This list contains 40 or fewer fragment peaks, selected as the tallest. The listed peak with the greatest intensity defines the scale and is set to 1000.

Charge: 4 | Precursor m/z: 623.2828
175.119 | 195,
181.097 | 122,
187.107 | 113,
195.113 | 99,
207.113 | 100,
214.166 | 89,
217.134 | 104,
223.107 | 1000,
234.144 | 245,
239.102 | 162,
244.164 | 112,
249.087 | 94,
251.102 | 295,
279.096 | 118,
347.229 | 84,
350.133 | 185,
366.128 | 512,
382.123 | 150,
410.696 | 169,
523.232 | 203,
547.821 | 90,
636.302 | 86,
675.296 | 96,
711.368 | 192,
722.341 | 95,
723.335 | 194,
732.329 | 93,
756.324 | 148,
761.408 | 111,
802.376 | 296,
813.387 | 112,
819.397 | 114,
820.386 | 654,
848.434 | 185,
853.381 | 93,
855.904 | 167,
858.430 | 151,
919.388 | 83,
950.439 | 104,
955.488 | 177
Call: SYDVPPPPM[Oxidation]EPDH[Carbamidomethyl]PFYSNISK
ID confidence: speculative, 25%
Close rivals: SYDVPPPPM[Oxidation]E[Carbamidomethyl]PDHPFYSNISK [speculative, 5%]; SYDVPPPPM[Oxidation]EPD[Carbamidomethyl]HPFYSNISK [speculative, 5%]
Measured neutral mass: 2489.102 Da
Ion assignments (top candidate): 223.11 a2 | 234.14 y2 | 251.10 b2 | 347.23 y3 | 366.13 b3 | 711.37 y6 | 858.43 y7 | 955.49 y8

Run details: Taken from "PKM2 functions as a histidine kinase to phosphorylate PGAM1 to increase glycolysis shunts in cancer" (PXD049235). The sample was taken from Homo sapiens. The protein sample was treated with trypsin for digestion. Peptides were fragmented with HCD and the spectra were recorded on Q Exactive HF.